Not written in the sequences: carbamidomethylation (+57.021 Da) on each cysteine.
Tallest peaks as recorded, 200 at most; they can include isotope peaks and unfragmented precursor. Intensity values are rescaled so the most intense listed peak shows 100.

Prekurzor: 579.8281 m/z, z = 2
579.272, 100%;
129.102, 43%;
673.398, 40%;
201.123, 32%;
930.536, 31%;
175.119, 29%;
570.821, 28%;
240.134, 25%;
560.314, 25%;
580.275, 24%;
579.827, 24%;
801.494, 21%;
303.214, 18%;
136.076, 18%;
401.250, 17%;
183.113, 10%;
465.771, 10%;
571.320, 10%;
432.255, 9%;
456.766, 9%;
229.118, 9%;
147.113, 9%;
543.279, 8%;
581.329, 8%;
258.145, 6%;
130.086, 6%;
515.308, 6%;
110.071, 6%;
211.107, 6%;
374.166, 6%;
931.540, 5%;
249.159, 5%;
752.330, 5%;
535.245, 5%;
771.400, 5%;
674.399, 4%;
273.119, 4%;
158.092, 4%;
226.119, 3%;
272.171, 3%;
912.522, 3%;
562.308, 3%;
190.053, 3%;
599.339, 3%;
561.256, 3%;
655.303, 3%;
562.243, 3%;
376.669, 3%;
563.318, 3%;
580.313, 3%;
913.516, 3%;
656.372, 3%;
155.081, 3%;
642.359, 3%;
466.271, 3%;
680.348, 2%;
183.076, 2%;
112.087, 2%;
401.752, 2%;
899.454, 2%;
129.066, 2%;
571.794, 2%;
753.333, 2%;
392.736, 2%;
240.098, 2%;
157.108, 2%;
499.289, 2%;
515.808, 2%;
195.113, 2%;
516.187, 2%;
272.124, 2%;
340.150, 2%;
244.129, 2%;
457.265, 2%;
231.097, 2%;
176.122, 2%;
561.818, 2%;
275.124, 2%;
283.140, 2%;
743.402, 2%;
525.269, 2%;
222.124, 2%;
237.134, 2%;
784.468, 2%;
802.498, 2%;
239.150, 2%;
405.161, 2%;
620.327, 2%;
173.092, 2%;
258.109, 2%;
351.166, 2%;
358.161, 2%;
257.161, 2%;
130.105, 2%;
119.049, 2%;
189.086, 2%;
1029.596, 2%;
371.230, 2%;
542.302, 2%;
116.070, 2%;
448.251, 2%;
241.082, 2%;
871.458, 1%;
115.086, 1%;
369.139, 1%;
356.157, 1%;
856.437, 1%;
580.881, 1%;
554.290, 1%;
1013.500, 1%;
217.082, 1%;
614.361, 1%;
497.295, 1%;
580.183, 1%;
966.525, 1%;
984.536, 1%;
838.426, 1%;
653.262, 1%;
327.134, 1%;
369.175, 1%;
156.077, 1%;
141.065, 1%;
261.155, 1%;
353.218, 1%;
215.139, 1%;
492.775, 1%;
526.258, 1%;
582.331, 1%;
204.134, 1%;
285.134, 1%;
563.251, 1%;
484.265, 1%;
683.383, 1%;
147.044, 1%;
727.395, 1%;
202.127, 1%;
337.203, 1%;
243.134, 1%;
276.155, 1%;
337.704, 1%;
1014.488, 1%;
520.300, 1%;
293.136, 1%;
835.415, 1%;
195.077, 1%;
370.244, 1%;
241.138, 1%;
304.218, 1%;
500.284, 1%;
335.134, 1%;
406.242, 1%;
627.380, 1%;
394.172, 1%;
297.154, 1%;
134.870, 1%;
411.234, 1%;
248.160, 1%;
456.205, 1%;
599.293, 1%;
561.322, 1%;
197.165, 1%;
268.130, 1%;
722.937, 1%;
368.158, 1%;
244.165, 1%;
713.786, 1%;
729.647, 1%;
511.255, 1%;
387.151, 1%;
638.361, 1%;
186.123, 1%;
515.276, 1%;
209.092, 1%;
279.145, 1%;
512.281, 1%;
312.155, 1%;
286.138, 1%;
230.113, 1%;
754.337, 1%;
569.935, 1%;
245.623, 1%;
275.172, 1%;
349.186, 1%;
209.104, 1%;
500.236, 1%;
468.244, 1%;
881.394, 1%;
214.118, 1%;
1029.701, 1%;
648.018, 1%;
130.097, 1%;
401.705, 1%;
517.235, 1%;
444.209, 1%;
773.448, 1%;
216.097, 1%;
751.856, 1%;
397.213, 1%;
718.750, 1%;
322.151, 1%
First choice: EVEKLQEKR
Conf.: 0.99
Molecular formula: C49H87N15O17
Calculated monoisotopic mass: 1157.6404 Da
Mass error: +1.0 ppm
Intensity explained: 49%
Cleavages seen: 8 of 8
Source protein: Kinesin-like protein KIF2A (KIF2A, O00139)
Location: 162-170
Organism: Homo sapiens
Measured neutral mass: 1157.642 Da
Order not fixed by the main ion series: none
Identified fragments: 112.087 (immonium R-NH3); 157.108 (y1-H2O); 158.092 (y1-NH3); 175.119 (y1); 176.122 (y1 13C); 201.123 (a2); 202.127 (a2 13C); 211.107 (b2-H2O); 229.118 (b2); 230.113 (int QE-CO); 240.098 (int QE-H2O); 240.134 (int EK-H2O); 241.138 (int EK-H2O 13C); 258.109 (int QE); 258.145 (int EK); 303.214 (y2); 304.218 (y2 13C); 337.203 (y5²⁺); 340.150 (b3-H2O); 353.218 (int EKL-H2O); 358.161 (b3); 370.244 (int KLQ); 371.230 (int EKL); 392.736 (y6-NH3²⁺); 401.250 (y6²⁺); 401.752 (y6²⁺ 13C); 432.255 (y3); 456.766 (y7-H2O²⁺); 457.265 (y7-H2O²⁺ 13C); 465.771 (y7²⁺); 466.271 (y7²⁺ 13C); 468.244 (b4-H2O); 492.775 (b8²⁺); 499.289 (int EKLQ); 515.308 (y8²⁺); 515.808 (y8²⁺ 13C); 542.302 (y4-H2O); 560.314 (y4); 561.322 (y4 13C); 570.821 (prec-H2O²⁺); 571.320 (prec-H2O²⁺ 13C); 579.827 (prec²⁺); 599.339 (b5); 656.372 (y5-NH3); 673.398 (y5); 674.399 (y5 13C); 727.395 (b6); 784.468 (y6-NH3); 801.494 (y6); 802.498 (y6 13C); 838.426 (b7-H2O); 856.437 (b7); 912.522 (y7-H2O); 930.536 (y7); 931.540 (y7 13C); 966.525 (b8-H2O); 984.536 (b8); 1029.596 (y8)

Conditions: Taxonomy: Homo sapiens. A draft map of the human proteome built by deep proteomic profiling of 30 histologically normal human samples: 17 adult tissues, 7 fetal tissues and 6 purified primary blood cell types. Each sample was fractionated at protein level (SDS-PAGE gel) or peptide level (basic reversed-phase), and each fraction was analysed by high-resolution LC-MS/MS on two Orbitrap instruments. Sample details: clinical group: histologically normal; time: adult; material: frontal cortex; extract: basic reversed-phase peptide fractionation; method: basic reversed-phase fractionation, LTQ Orbitrap Elite; fraction: 04. Protein cleavage by trypsin. The fragments were produced by HCD.